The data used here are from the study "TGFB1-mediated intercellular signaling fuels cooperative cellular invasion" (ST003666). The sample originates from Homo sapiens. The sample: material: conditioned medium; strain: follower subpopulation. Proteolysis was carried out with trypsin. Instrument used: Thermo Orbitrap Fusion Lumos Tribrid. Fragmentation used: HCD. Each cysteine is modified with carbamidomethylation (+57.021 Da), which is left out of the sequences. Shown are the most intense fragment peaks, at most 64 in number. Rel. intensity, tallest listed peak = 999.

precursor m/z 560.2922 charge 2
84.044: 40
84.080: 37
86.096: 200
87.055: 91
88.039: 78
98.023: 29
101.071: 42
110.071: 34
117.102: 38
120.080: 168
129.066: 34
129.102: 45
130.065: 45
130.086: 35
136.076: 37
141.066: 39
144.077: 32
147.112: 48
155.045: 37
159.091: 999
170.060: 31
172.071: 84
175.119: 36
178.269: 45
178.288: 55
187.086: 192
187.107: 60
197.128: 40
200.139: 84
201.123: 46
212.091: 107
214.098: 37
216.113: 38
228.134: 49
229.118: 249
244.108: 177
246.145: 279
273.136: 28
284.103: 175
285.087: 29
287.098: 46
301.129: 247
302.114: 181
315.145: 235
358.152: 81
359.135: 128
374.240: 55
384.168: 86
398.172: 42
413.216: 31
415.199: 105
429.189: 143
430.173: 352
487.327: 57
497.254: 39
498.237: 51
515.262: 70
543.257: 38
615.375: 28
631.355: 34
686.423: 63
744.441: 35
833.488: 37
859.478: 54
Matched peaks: 147.112 y_1+ +K | 374.240 y_3+ +NL | 487.327 y_4+ +L | 615.375 y_5+ +Q | 686.423 y_6+ +A | 833.488 y_7+ +F | 172.071 b_2+ +NG | 287.098 b_3+ +D | 129.102 y_1-H2O+ | 130.086 y_1-NH3+ | 155.045 b_2-NH3+ | 87.055 a_1+ | 144.077 a_2+ | 84.044 Q-NH3 immonium | 84.080 K-NH3 immonium | 86.096 L/I immonium | 88.039 D immonium | 101.071 Q immonium | 120.080 F immonium
Best match: NGDFAQLNLK (95%)
Modifications: none; Chemical formula: C49H78N14O16; Theoretical neutral mass: 1118.5720 Da; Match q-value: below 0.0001; Species: Homo sapiens; Cleavage: one end was not made by the enzyme